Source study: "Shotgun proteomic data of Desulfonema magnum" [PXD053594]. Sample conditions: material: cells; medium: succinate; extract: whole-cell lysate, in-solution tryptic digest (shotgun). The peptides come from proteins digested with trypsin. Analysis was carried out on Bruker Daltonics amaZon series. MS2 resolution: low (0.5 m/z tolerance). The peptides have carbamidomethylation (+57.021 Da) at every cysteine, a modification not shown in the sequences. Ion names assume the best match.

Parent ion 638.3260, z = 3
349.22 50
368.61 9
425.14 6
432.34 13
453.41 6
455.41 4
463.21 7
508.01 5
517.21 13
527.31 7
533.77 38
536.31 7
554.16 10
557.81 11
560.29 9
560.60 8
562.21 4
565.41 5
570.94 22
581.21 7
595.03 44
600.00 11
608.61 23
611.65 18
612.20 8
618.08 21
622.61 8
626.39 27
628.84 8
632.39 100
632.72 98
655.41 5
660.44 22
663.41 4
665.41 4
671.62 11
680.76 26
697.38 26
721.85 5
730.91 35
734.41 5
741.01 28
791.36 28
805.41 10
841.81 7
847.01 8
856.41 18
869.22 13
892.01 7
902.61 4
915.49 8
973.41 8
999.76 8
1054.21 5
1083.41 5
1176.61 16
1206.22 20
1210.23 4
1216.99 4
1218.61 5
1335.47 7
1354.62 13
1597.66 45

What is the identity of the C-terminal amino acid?
Residue: arginine (R).

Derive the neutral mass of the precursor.
In daltons, 1911.956, from (m/z − 1.00728) × 3.

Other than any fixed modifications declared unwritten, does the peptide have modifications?
No, none.

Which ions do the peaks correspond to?
349.22,y(6)^2+
425.14,a(4)
432.34,y(4)
453.41,b(4)
536.31,b(5)-H2O
554.16,b(5)
560.29,y(5)
595.03,y(16)^3+
600.00,b(11)-H2O^2+
608.61,b(11)^2+
611.65,y(11)^2+
632.39,prec-H2O^3+
663.41,a(6)
680.76,y(12)^2+
697.38,y(6)
721.85,y(13)-H2O^2+
730.91,y(13)^2+
791.36,b(14)^2+
847.01,y(15)-H2O^2+
856.41,y(15)^2+
915.49,y(8)
1597.66,y(14)

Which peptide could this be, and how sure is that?
MALHTHSYGFAHQVTGR
Confidence in the match: 0.99
Competing matches: none close

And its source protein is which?
AMP-binding enzyme (dnm_063620, A0A975BRD5), residues 203 to 219.

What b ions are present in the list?
b4, b5, b11 and b14.